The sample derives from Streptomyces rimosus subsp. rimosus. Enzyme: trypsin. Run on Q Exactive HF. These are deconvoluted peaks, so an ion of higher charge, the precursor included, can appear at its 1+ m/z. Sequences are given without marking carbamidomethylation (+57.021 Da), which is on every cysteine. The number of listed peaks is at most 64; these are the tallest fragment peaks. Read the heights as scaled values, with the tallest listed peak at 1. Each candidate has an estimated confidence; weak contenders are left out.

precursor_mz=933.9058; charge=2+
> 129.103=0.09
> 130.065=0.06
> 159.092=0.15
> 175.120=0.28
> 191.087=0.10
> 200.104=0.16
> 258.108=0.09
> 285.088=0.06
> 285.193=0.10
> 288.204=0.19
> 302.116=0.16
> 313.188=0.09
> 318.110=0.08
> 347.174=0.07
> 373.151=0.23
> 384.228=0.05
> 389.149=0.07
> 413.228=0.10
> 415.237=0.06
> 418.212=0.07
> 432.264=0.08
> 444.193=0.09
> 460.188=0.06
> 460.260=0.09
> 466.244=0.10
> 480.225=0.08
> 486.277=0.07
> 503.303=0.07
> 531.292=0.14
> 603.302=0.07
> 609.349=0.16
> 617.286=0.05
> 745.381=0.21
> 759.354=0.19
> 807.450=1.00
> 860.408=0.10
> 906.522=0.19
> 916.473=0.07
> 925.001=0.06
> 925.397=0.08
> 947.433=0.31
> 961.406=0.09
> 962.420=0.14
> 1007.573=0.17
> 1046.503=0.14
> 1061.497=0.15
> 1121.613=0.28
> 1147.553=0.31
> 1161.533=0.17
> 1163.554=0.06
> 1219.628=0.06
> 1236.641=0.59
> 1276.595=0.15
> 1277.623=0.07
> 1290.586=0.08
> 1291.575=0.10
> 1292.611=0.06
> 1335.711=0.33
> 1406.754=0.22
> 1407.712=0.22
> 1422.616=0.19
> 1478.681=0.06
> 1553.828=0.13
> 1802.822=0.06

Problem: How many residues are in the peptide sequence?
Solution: 17 residues in total.

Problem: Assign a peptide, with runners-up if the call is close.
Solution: WDAAM[Oxidation]ETVSDAAHGAYR (prob. 0.99)

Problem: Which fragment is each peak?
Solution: y11 at 1147.553 | y9 at 947.433 | y1 at 175.120 | b3 at 373.151 | y7 at 745.381 | b2 at 302.116 | y12 at 1276.595 | imm W at 159.092 | y10 at 1046.503 | y8 at 860.408 | y4 at 466.244 | b4 at 444.193 | internal DAA at 258.108 | parent-NH3++ at 925.397 | y5 at 603.302

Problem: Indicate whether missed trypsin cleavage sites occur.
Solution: It has none.